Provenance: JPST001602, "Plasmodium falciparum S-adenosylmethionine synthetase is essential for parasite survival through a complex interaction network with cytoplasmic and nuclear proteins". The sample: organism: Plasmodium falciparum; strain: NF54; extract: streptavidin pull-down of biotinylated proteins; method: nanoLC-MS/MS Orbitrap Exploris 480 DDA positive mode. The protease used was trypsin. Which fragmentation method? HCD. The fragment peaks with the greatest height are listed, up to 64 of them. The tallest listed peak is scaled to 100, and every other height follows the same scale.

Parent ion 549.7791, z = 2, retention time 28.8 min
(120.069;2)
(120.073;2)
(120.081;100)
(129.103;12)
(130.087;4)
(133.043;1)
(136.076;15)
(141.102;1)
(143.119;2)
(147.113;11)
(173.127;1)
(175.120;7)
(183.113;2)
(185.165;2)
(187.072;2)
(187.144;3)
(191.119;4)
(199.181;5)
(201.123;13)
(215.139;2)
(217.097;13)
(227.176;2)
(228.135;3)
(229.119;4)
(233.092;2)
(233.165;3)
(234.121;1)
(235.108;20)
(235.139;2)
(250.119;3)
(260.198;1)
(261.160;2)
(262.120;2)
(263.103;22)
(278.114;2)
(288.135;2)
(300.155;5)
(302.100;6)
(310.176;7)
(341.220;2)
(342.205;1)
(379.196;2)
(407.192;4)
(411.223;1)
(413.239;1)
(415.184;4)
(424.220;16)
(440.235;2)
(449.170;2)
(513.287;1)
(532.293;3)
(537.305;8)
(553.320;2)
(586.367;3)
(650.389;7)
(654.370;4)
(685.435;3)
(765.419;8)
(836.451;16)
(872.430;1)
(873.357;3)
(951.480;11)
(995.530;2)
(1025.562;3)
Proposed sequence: FDADLINYK [99%]
Calculated monoisotopic mass: 1097.5393 Da
Error: +3.9 ppm
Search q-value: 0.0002
Explained peaks: 120.081 imm(F), 129.103 y(1)-H2O, 130.087 y(1)-NH3, 136.076 imm(Y), 147.113 y(1), 187.072 int DA, 199.181 int LI-CO, 201.123 int DL-CO, 227.176 int LI, 228.135 int IN, 229.119 int DL, 235.108 a(2), 250.119 int NY-CO, 263.103 b(2), 278.114 int NY, 300.155 int ADL, 302.100 int DAD, 310.176 y(2), 341.220 int LIN, 342.205 int DLI, 407.192 y(3)-NH3, 413.239 int ADLI, 415.184 int DADL, 424.220 y(3), 449.170 b(4), 537.305 y(4), 650.389 y(5), 765.419 y(6), 836.451 y(7), 951.480 y(8)